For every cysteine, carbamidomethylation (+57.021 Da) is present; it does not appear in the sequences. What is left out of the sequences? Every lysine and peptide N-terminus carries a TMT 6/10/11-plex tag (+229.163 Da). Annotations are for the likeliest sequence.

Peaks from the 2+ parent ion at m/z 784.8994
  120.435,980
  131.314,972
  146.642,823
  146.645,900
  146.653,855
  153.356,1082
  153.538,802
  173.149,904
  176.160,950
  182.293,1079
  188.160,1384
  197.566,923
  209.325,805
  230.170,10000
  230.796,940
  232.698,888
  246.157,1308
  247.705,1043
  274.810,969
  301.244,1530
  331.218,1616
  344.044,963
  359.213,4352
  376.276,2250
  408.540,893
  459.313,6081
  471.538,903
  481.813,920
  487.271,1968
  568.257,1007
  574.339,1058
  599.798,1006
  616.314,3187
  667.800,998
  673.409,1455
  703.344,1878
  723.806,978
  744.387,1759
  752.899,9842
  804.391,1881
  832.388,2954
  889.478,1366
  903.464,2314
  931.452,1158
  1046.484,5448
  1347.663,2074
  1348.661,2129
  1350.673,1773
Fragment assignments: intact tag (230.17), a1 (331.22), b1 (359.21), y1 (376.28), y2-CH4SO (459.31), b2 (487.27), y3-CH4SO (574.34), b3 (616.31), y4-CH4SO (673.41), b4 (703.34), p-CH4SO²⁺ (752.90), a5 (804.39), b5 (832.39), y6-CH4SO (889.48), a6 (903.46), b6 (931.45), b7 (1046.48)
Likeliest peptide: EQESEVDM(ox)K 99%
Formula: C59[13C]8H111N13[15N]2O25S | Calculated monoisotopic mass: 1567.7805 Da | Cleavages seen: 8 of 8 | Protein's organism: Mus musculus | Neutral mass: 1567.784 Da

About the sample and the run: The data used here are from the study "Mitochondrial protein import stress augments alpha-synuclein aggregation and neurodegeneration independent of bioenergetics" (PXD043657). Sample: Mus musculus. Conditions of this sample: material: spinal cord, Triton X-100 insoluble fraction; extract: 0.5% Triton X-100 insoluble fraction. Digestion enzyme: trypsin. The experiment used Orbitrap Fusion Lumos as its mass spectrometer.